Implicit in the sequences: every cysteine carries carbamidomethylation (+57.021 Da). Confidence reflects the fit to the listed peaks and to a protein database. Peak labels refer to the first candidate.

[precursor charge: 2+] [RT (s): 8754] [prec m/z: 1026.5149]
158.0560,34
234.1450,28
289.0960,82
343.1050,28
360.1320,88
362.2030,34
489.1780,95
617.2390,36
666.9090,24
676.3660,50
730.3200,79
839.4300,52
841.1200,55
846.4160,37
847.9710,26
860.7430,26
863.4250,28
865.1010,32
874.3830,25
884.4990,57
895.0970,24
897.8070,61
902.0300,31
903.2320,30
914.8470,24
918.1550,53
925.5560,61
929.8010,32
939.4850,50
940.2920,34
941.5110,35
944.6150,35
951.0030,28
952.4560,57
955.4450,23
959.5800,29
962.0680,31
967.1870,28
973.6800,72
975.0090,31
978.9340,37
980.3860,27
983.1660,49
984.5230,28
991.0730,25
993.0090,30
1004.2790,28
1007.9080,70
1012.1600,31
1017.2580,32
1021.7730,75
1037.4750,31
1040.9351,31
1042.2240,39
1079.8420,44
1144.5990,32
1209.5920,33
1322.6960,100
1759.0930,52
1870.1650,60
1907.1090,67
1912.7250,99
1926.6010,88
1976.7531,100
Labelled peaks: 234.15 [y2], 362.20 [y3], 676.37 [y6], 839.43 [y7], 1209.59 [y10], 1322.70 [y11], 158.06 [b1], 289.10 [b2], 360.13 [b3], 489.18 [b4], 617.24 [b5], 730.32 [b6], 939.49 [y16-NH3++], 343.11 [b3-NH3]
Assignment: [Carbamyl]-NMAEQIIQEIYSQVQSK - 0.90
Modified residues: carbamylation on the N-terminus; Theoretical neutral mass: 2050.9994 Da; Backbone bonds with an ion: 11 of 16; From protein: Transketolase (Tkt, P50137); Position in protein: 265-281; Taxon: Rattus norvegicus; Neutral mass: 2051.015 Da

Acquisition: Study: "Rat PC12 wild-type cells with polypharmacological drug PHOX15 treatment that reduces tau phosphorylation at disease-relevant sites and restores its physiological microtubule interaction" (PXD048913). Sample species: Rattus norvegicus. The study tests whether the 2-phenyloxazole compound PHOX15, which inhibits tau aggregation and the tau kinases GSK3β and Cdk5, changes protein levels and phosphorylation in neuronal cells. Neuronally differentiated rat PC12 cells were treated with PHOX15 or DMSO carrier and analysed by label-free proteomics and TiO2-enriched phosphoproteomics. NGF-differentiated PC12 cells were lysed in 8 M urea, reduced, alkylated and digested with trypsin/Lys-C; phosphopeptides were enriched with TiO2. Nano-LC on a PepMap C18 column, 180 min gradient, Q Exactive, label-free quantification. Protease used: trypsin. The experiment used Q Exactive as its mass spectrometer.